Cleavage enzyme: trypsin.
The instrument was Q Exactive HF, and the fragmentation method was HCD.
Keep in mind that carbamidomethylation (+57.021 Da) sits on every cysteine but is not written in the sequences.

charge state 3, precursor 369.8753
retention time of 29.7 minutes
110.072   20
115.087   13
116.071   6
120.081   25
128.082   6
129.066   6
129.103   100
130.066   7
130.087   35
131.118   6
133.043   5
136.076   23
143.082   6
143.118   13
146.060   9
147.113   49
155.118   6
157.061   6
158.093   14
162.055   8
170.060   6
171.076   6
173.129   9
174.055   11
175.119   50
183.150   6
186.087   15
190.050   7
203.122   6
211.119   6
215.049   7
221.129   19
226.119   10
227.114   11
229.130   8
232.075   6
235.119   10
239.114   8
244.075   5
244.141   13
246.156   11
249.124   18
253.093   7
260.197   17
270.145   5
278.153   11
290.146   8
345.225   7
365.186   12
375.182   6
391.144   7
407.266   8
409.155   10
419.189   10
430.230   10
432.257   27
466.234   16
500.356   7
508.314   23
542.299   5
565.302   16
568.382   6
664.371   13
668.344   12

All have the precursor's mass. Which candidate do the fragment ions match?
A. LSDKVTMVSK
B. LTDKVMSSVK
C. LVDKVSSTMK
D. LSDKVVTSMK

It's D: LSDKVVTSMK. How many b and y ions does each candidate match? 3 for A, 1 for B, 3 for C and 6 for D.

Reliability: 0.99
Interpreted peaks: 129.10 y1-H2O; 130.09 y1-NH3; 147.11 y1; 173.13 a2; 278.15 y2; 365.19 y3; 466.23 y4; 565.30 y5; 664.37 y6